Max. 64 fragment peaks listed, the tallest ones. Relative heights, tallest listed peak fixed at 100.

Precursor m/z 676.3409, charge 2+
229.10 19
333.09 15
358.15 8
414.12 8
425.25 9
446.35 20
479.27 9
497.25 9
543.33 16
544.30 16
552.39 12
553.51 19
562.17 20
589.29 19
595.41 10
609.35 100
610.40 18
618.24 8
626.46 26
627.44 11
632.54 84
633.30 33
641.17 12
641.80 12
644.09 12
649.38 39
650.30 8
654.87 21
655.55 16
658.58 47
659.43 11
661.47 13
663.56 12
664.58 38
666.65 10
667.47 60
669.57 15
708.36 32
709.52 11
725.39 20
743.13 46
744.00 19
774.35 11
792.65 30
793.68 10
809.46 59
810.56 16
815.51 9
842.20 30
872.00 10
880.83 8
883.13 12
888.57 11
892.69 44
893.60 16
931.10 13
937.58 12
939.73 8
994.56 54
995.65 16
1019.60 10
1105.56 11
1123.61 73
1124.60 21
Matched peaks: [(333.09, "y2"), (446.35, "y3"), (609.35, "y4"), (708.36, "y5"), (809.46, "y6"), (937.58, "y7"), (994.56, "y8"), (1123.61, "y9"), (229.10, "b2"), (358.15, "b3"), (543.33, "b5"), (1019.60, "b9"), (1105.56, "y9-H2O"), (725.39, "b7-H2O"), (667.47, "precursor-H2O^2"), (610.40, "y4 iso1"), (709.52, "y5 iso1"), (810.56, "y6 iso1"), (995.65, "y8 iso1"), (1124.60, "y9 iso1")]
Peptide call: VEEGQTVYIE(+57.02)K (prob. 70%); something unlisted (prob. 30%)

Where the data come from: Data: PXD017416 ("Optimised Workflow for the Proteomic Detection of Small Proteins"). Organism(s): Bacillus subtilis subsp. subtilis str. 168. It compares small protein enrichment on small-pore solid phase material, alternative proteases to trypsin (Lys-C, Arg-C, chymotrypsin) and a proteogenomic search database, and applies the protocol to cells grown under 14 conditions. Experimental condition: strain: 168 trp+; material: cells (intracellular proteins); extract: Lys-C digest; method: LTQ Orbitrap Elite, CID. Cleavage enzyme: trypsin. Fragmented using CID. Fragment m/z values are accurate only to about 0.5.